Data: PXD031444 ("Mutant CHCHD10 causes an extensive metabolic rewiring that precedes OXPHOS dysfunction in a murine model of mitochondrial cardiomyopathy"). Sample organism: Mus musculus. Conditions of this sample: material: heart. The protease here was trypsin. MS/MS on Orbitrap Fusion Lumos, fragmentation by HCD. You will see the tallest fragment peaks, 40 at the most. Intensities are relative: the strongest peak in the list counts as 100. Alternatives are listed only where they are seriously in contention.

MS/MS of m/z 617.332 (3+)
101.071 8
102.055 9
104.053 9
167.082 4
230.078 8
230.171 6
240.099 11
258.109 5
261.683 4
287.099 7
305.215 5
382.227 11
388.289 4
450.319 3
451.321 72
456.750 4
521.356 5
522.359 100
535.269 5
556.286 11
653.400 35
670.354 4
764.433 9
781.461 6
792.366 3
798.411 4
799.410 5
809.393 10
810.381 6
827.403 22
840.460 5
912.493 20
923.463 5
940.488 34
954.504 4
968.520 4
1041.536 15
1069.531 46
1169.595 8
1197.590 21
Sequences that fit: {"DNGIRPSSLEQMAK[TMTpro]": "99%"}
Elemental formula: C71[13C]7H133N21[15N]2O26S
Theoretical neutral mass: 1848.9688 Da
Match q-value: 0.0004
Taxon: Mus musculus
Neutral mass: 1848.974 Da
Peak labels: 522.359 y2 | 451.321 y1 | 1069.531 b10 | 653.400 y3 | 940.488 b9 | 827.403 b8 | 1197.590 b11 | 912.493 a9 | 1041.536 a10 | 240.099 EQ-H2O internal | 556.286 b5 | 809.393 b8-H2O | 104.053 imm. M | 102.055 imm. E | 764.433 y4-NH3 | 101.071 imm. Q | 1169.595 a11 | 230.078 b2 | 287.099 b3 | 810.381 b8-NH3 | 781.461 y4 | 923.463 b9-NH3 | 799.410 a8 | 258.109 EQ internal | 305.215 whole tag | 535.269 b10(2+) | 261.683 y2(2+)